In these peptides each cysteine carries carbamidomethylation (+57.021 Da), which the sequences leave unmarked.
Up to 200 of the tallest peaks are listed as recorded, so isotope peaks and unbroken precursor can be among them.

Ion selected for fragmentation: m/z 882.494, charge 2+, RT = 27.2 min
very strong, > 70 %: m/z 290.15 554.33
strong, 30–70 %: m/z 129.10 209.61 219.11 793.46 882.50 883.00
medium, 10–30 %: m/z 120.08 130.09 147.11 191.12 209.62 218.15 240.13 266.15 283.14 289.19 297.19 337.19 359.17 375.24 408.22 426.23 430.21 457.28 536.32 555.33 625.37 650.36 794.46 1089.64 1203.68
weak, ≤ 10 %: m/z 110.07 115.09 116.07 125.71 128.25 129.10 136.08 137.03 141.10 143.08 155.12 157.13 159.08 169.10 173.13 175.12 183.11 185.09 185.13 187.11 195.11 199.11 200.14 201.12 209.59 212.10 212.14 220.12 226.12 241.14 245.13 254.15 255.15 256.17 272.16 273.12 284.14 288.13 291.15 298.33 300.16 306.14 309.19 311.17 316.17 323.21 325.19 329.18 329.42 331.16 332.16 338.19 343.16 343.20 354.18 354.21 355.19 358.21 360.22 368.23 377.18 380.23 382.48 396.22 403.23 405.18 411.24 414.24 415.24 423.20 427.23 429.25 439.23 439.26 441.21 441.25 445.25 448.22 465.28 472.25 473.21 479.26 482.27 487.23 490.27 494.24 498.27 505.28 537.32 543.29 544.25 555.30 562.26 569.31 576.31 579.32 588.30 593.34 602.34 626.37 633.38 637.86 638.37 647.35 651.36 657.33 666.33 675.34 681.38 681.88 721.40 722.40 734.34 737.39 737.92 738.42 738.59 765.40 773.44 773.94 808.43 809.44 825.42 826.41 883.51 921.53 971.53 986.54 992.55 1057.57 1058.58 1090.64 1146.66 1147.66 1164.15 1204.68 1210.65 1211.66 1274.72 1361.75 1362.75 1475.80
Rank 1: FAALSAGGPAKPAAPPAAAK
Reliability: 99%
Competing matches: none close
Modifications: none
Bond coverage: 15 of 19
Peaks accounted for: y1 147.11, y2 218.15, y3 289.19, y4 360.22, y5 457.28, y6 554.33, y7 625.37, y9 793.46, y12 1089.64, y13 1146.66, y14 1203.68, y14^2 602.34, y15 1274.72, y15^2 637.86, y16 1361.75, y16^2 681.38, y17^2 737.92, y18^2 773.44, b2 219.11, b3 290.15, b4 403.23, b5 490.27, b8 675.34, b11 971.53, b14 1210.65, b17 1475.80, y1-18 129.10, y1-17 130.09, y2-18 200.14, y2-17 201.12, y3-17 272.16, y4-17 343.20, b5-18 472.25, b6-18 543.29, b8-18 657.33, b10-18 825.42, a2 191.12, a4 375.24, a8 647.35, parent^2 882.50, internal-AA-28 115.09, internal-PA-28 141.10, internal-AA 143.08, internal-AL-28 157.13, internal-SA 159.08, internal-PA 169.10, internal-AL 185.13, internal-PP 195.11, internal-GGP 212.10, internal-GPA 226.12, internal-PAA 240.13, internal-AAL 256.17, internal-APP 266.15, internal-SAGG 273.12, internal-AGGP 283.14, internal-PAK 297.19, internal-PAAA 311.17, internal-LSAG 329.18, internal-PAAP 337.19, internal-GPAK 354.21, internal-AKPA 368.23, internal-PPAAA 408.22, internal-PAKPA 465.28, internal-PAAPPA 505.28, internal-PAKPAA 536.32, imm F 120.08, b2+i 220.12, internal-PAA+i 241.14, internal-AGGP+i 284.14, b3+i 291.15, internal-PAAP+i 338.19, internal-PAKPAA+i 537.32, y6+i 555.33, y7+i 626.37, y15^2+i 638.37, y16^2+i 681.88, y17^2+i 738.42, y18^2+i 773.94, y9+i 794.46, parent^2+i 883.00, y12+i 1090.64, y13+i 1147.66, y14+i 1204.68, b14+i 1211.66, y16+i 1362.75

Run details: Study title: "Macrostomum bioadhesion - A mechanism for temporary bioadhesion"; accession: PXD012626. Material from Macrostomum lignano was analysed. Sample details: strain: DV1. Digestion of the proteins employed trypsin. The peptide ions were fragmented by HCD; the mass spectrometer was Q Exactive.